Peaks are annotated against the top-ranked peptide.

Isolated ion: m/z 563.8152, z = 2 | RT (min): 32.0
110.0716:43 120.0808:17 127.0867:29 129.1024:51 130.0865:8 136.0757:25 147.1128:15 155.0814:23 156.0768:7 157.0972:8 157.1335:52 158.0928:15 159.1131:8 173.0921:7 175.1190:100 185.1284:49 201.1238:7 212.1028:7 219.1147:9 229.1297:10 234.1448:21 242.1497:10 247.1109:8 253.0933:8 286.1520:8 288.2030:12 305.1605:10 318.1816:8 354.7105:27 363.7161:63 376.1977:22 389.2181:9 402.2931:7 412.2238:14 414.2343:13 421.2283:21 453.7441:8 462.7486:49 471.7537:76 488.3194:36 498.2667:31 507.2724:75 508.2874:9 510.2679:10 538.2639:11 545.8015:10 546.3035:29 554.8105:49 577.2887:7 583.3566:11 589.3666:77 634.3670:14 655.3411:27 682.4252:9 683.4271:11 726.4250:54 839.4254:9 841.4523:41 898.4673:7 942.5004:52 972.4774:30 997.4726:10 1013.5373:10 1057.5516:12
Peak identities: 175.1190 [y1], 589.3666 [y5], 471.7537 [y8²⁺], 507.2724 [y9²⁺], 363.7161 [y6²⁺], 726.4250 [y6], 157.1335 [a2], 942.5004 [y8], 462.7486 [y8-H2O²⁺], 554.8105 [precursor-H2O²⁺], 185.1284 [b2], 110.0716 [imm(H)], 841.4523 [y7], 488.3194 [y4], 498.2667 [y9-H2O²⁺], 354.7105 [y6-H2O²⁺], 155.0814 [internal-AT-H2O], 421.2283 [y7²⁺], 158.0928 [y1-NH3], 412.2238 [y7-H2O²⁺], 288.2030 [y2], 538.2639 [b5], 1013.5373 [y9], 510.2679 [a5], 839.4254 [b8], 253.0933 [internal-DH], 201.1238 [internal-SL], 173.0921 [internal-AT]
Plausible peptides: {"LATDHTSLIR": "almost certain, 99%"}
Monoisotopic mass: 1125.6142 Da; Bond coverage: 8 of 9; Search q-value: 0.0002; Protein's organism: Phaffia rhodozyma; Measured neutral mass: 1125.616 Da; Order not shown by the fragments: S7-L8

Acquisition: Source organism: Phaffia rhodozyma. Experimental condition: strain: CBS 6938; material: cells; time: 12 h culture; extract: K-ε-GG ubiquitin remnant peptide enrichment. The proteins underwent trypsin digestion. Acquisition details: instrument Q Exactive HF-X, fragmentation HCD.